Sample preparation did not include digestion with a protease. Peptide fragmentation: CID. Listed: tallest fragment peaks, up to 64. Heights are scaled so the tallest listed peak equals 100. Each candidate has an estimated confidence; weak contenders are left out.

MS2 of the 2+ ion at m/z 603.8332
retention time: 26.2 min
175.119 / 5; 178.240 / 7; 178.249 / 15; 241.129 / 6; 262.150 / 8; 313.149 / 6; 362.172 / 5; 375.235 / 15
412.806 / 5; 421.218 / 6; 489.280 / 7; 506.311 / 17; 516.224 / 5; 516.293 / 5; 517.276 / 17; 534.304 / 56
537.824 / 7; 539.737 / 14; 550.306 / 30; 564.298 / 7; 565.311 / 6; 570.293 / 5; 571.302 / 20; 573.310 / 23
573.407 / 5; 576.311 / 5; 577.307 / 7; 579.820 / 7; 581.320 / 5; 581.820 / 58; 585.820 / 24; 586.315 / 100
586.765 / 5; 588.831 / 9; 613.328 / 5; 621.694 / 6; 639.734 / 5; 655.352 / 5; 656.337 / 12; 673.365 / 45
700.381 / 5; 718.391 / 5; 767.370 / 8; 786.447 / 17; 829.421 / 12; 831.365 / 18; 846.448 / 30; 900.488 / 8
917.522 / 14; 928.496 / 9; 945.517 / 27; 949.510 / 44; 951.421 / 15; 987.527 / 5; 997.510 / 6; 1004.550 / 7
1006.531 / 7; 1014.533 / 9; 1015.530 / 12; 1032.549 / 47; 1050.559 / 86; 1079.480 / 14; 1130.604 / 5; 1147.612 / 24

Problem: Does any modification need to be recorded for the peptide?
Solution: No, none.

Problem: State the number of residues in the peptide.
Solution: 10 residues.

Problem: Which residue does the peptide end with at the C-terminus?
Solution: R, that is, arginine.

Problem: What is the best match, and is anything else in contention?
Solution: RTYLPSQVSR (confident)

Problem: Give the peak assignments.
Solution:
y1: 175.12
b2-NH3: 241.13
y2: 262.15
PSQ internal: 313.15
b3: 421.22
y4: 489.28
a4: 506.31
b4-H2O: 516.29
b4-NH3: 517.28
b4: 534.30
y5: 576.31
y6-H2O: 655.35
y6-NH3: 656.34
y6: 673.37
b6-H2O: 700.38
b6: 718.39
y7: 786.45
b7-NH3: 829.42
b7: 846.45
a8: 917.52
b8-NH3: 928.50
b8: 945.52
y8: 949.51
a9: 1004.55
b9-H2O: 1014.53
b9-NH3: 1015.53
b9: 1032.55
y9: 1050.56